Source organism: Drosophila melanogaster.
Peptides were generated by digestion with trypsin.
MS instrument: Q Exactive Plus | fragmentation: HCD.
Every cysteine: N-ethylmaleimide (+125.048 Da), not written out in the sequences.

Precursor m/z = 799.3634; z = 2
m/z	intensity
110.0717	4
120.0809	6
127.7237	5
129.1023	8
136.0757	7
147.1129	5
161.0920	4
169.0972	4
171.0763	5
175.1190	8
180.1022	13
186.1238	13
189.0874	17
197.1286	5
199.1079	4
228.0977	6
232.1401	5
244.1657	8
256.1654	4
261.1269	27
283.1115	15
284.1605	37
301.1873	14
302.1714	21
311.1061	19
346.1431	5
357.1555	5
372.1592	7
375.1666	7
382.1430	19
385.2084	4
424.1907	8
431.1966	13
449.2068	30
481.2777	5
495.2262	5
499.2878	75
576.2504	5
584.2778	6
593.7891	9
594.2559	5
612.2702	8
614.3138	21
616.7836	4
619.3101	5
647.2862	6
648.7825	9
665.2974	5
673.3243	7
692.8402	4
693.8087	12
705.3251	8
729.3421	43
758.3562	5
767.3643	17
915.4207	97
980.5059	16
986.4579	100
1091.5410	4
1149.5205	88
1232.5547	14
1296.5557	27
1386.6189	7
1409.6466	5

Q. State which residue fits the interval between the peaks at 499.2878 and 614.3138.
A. The spacing comes out at 115.0260. That corresponds to aspartate (D), residue mass 115.0269.

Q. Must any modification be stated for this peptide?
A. Yes, as follows: oxidation on M4.

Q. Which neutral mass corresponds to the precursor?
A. Evaluating 2 × (m/z − 1.00728) gives 1596.712 Da.

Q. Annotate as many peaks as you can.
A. 147.1129: y1 +K | 244.1657: y2 +P | 301.1873: y3 +G | 499.2878: y5 +PT | 614.3138: y6 +D | 729.3421: y7 +D | 915.4207: y8 +W | 986.4579: y9 +A | 1149.5205: y10 +Y | 1296.5557: y11 +M[+15.9949] | 648.7825: y11++ | 1409.6466: y12 +I | 705.3251: y12++ | 189.0874: b2 +ST | 302.1714: b3 +I | 449.2068: b4 +M[+15.9949] | 612.2702: b5 +Y | 129.1023: y1-H2O | 385.2084: y4-NH3 | 481.2777: y5-H2O | 1232.5547: y11-CH4SO | 616.7836: y11-CH4SO++ | 673.3243: y12-CH4SO++ | 171.0763: b2-H2O | 284.1605: b3-H2O | 431.1966: b4-H2O | 594.2559: b5-H2O | 619.3101: b6-CH4SO | 665.2974: b6-H2O | 161.0920: a2 | 584.2778: a5 | 767.3643: p-CH4SO++ | 199.1079: PT internal | 261.1269: IM[+15.9949] internal | 283.1115: M[+15.9949]Y-CO internal | 311.1061: M[+15.9949]Y internal | 382.1430: M[+15.9949]YA internal | 424.1907: IM[+15.9949]Y internal | 495.2262: IM[+15.9949]YA internal | 136.0757: imm(Y)

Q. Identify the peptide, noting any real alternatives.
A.
1. STIM[+15.9949]YAWDDPTGPK	99%

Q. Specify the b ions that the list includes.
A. b2, b3, b4 and b5.

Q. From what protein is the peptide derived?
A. Intermembrane lipid transfer protein Vps13 (Vps13, A1Z713), residues 2587 to 2600.

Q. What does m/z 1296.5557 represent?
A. What appears at m/z 1296.5557 is y11, namely the last 11 residues (MYAWDDPTGPK), charge 1+.

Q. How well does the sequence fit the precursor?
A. By calculation the m/z is 799.3638, which means an error of -0.5 ppm.